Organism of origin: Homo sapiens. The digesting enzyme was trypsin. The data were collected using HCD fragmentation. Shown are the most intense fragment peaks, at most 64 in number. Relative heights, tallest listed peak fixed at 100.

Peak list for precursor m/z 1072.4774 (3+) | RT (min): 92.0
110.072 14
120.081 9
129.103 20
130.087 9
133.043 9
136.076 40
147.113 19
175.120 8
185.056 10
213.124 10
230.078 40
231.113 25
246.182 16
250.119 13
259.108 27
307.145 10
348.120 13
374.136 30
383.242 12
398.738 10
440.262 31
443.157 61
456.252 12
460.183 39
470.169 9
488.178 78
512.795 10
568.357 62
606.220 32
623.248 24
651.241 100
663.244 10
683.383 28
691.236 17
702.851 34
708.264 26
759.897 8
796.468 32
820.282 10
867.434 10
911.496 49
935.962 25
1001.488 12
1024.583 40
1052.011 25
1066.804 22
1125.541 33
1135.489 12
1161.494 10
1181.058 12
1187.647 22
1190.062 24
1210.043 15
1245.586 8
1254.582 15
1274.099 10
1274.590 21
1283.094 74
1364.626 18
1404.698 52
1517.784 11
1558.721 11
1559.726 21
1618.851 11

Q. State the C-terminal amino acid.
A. Lysine, symbol K.

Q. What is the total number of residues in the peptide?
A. 27 amino acid residues.

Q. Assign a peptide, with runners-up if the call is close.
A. (-17.03)-QFDNYGEEFTMHDTIGC(+57.02)YLDIDKGHVK
Assignment confidence: firm

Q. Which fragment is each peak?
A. y1 at 147.113, y2 at 246.182, y3 at 383.242, y4 at 440.262, y5 at 568.357, y6 at 683.383, y7 at 796.468, y7^2 at 398.738, y8 at 911.496, y8^2 at 456.252, y9 at 1024.583, y9^2 at 512.795, y10 at 1187.647, y12 at 1404.698, y12^2 at 702.851, y13 at 1517.784, y15^2 at 867.434, y16^2 at 935.962, y17^2 at 1001.488, y18^2 at 1052.011, y19^2 at 1125.541, y20^2 at 1190.062, y21^2 at 1254.582, y22^2 at 1283.094, y23^2 at 1364.626, b2 at 259.108, b3 at 374.136, b4 at 488.178, b5 at 651.241, b6 at 708.264, y1-H2O at 129.103, y1-NH3 at 130.087, y20-H2O^2 at 1181.058, y21-H2O^2 at 1245.586, y22-H2O^2 at 1274.099, y22-NH3^2 at 1274.590, b4-H2O at 470.169, b6-NH3 at 691.236, b7-NH3 at 820.282, a2 at 231.113, a4 at 460.183, a5 at 623.248, prec-NH3^3 at 1066.804, internal DN at 230.078, Imm-H at 110.072, Imm-F at 120.081, Imm-C(cam) at 133.043, Imm-Y at 136.076

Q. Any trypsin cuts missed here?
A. Yes: after K23 (1 in all).

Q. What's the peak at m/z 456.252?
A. The ion y8^2 gives the peak at m/z 456.252; it corresponds to the last 8 residues (DIDKGHVK), charge 2+.

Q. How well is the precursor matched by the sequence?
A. The mass error is +2.8 ppm, as the calculated m/z is 1072.4743.

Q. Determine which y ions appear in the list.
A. y1, y2, y3, y4, y5, y6, y7, y8, y9, y10, y12, y13, y15, y16, y17, y18, y19, y20, y21, y22 and y23.